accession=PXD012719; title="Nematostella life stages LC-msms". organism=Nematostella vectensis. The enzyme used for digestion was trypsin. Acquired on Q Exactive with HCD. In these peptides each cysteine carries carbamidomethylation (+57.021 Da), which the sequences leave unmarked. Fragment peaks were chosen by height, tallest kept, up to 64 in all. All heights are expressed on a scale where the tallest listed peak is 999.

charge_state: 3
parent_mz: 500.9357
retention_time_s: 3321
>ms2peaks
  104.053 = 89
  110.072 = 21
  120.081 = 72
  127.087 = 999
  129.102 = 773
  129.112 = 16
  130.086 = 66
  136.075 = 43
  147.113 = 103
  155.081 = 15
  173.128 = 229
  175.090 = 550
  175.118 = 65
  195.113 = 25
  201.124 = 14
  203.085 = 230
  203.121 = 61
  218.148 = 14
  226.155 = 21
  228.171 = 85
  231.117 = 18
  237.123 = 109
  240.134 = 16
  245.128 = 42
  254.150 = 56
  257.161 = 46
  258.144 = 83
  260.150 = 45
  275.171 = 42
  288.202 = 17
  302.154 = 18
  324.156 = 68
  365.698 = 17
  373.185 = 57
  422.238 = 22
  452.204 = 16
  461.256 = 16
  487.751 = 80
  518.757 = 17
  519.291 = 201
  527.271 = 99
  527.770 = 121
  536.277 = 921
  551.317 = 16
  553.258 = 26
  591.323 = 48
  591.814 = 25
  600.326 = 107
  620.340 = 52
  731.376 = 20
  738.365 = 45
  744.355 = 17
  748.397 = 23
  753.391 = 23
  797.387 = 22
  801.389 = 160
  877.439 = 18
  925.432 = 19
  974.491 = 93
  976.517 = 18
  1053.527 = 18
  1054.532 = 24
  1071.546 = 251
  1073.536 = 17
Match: AMVKPPEQTPFQK 0.99
Intensity explained: 70% | Bond coverage: 11 of 12 | Measured neutral mass: 1499.785 Da
Fragment assignments: 104.053 (imm. M), 120.081 (imm. F), 129.102 (y1-H2O+), 130.086 (y1-NH3+), 147.113 (y1+), 175.090 (a2+), 195.113 (internal PP), 203.085 (b2+), 203.121 (internal MV-CO), 226.155 (internal KP), 228.171 (internal VK), 231.117 (internal MV), 245.128 (internal PF), 257.161 (y2-H2O+), 258.144 (y2-NH3+), 260.150 (y4++), 275.171 (y2+), 302.154 (b3+), 324.156 (internal PPE), 365.698 (y6-H2O++), 373.185 (internal PFQ), 422.238 (y3+), 487.751 (y8++), 519.291 (y4+), 527.271 (y9-H2O++), 527.770 (y9-H2O++ M+1), 536.277 (y9++), 553.258 (internal PPEQT), 591.323 (y10-H2O++), 591.814 (y10-NH3++), 600.326 (y10++), 620.340 (y5+), 731.376 (y6-NH3+), 748.397 (y6+), 753.391 (b7+), 877.439 (y7+), 974.491 (y8+), 1053.527 (y9-H2O+), 1071.546 (y9+)